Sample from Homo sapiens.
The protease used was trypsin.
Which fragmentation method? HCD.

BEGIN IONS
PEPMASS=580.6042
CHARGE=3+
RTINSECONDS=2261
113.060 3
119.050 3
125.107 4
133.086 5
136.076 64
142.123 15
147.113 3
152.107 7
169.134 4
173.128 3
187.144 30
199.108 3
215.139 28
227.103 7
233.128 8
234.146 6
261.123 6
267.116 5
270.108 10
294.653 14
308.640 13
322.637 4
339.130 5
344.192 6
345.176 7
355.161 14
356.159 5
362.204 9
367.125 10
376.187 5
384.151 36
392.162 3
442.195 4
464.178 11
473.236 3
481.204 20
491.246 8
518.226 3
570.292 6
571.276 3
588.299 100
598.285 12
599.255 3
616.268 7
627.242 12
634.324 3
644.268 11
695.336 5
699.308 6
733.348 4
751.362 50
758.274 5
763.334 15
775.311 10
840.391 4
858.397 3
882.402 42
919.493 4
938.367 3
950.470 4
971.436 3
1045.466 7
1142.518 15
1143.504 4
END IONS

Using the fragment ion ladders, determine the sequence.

Precursor at m/z 580.6042 and 3+, hence neutral mass 1738.791 Da.

Series: y; read from: C-terminus; start: water plus a proton (19.018):
y1 147.113: +128.095 = K
y2 234.146: +87.033 = S
y3 362.204: +128.058 = Q
y4 491.246: +129.042 = E
y5 588.299: +97.053 = P
y6 751.362: +163.063 = Y
y7 882.402: +131.040 = M
y8 1045.466: +163.064 = Y
y9 1142.518: +97.052 = P
What remains between the final y ion and the whole peptide (MH+)? 597.28 = unidentified residues

b series (read from the N-terminus; start 1.007, a proton):
b2 215.139: +214.132 = a gap that may be L/I + T (this step gives no order)
b? 598.285: +383.146 = unidentified residues
b? 695.336: +97.051 = P
b? 858.397: +163.061 = Y

The steps fix (214.132 Da)(383.146 Da)PYMYPEQSK, where a mass stands for residues that they leave open.

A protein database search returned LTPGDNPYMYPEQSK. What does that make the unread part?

214.132 Da is LT, whose residues add up to 214.132.
383.146 Da is PGDN, whose residues add up to 383.144.
The whole peptide comes to 1738.787 Da, against 1738.791 measured.

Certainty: 0.99
Annotated peaks: 147.113 (y1); 234.146 (y2); 362.204 (y3); 491.246 (y4); 588.299 (y5); 294.653 (y5++); 751.362 (y6); 376.187 (y6++); 882.402 (y7); 1045.466 (y8); 1142.518 (y9); 763.334 (y13++); 215.139 (b2); 598.285 (b6); 695.336 (b7); 858.397 (b8); 344.192 (y3-H2O); 345.176 (y3-NH3); 473.236 (y4-H2O); 570.292 (y5-H2O); 571.276 (y5-NH3); 733.348 (y6-H2O); 840.391 (b8-H2O); 971.436 (b9-H2O); 187.144 (a2); 199.108 (internal TP); 227.103 (internal PE); 233.128 (internal PY-CO); 261.123 (internal PY); 270.108 (internal PGD); 355.161 (internal PEQ); 384.151 (internal PGDN); 392.162 (internal PYM); 442.195 (internal PEQS); 481.204 (internal PGDNP); 518.226 (internal YPEQ); 644.268 (internal PGDNPY); 136.076 (immonium Y)